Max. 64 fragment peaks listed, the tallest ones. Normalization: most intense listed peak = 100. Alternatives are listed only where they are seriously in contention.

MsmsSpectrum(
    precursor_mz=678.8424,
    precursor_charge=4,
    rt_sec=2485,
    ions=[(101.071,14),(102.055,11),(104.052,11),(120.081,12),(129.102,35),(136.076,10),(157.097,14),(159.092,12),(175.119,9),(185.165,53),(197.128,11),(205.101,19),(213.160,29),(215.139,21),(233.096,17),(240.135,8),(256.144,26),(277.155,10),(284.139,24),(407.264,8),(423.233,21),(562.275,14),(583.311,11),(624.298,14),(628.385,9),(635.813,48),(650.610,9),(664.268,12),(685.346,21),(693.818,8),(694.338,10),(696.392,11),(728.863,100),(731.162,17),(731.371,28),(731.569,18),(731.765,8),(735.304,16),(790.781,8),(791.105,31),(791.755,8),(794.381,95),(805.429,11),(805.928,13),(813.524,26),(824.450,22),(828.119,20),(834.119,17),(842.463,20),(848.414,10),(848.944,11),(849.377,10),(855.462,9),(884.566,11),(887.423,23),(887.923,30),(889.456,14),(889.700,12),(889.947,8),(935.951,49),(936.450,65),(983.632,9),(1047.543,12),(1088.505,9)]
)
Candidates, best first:
  EIEKTLQPWMSVFYDETGAVGRR (90%)
Mods: none
Mass error: +1.0 ppm
Matched intensity: 58%
Source protein: glycine--tRNA ligase (Amuc_1774, B2UMN6)
Position in protein: 445-467
Residues the ladder does not order: E1-Q7, Y14-D15, E16-R22
What each peak is: {"y13^2+": 728.863, "y14^2+": 794.381, "y16^2+ 13C": 936.450, "y16^2+": 935.951, "y11^2+": 635.813, "int. VG-CO": 129.102, "y15^2+ 13C": 887.923, "int. PW-CO": 256.144, "int. PW": 284.139, "y15^2+": 887.423, "b7-H2O": 824.450, "y12^2+": 685.346, "y8^2+": 423.233, "a2": 215.139, "b7": 842.463, "immonium Q": 101.071, "y10^2+": 562.275, "y16^3+": 624.298, "int. VG": 157.097, "immonium W": 159.092, "immonium F": 120.081, "immonium M": 104.052, "b6-H2O": 696.392, "a1": 102.055, "b5-H2O": 583.311, "immonium Y": 136.076, "y1": 175.119}

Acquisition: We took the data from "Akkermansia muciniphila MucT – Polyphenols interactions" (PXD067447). Organism: Akkermansia muciniphila ATCC BAA-835. The sample: strain: MucT (ATCC BAA-835); material: cells; medium: basal medium; treatment: vehicle control; time: 21 h. The peptides come from proteins digested with trypsin. Recorded with HCD fragmentation (instrument: Orbitrap Exploris 480).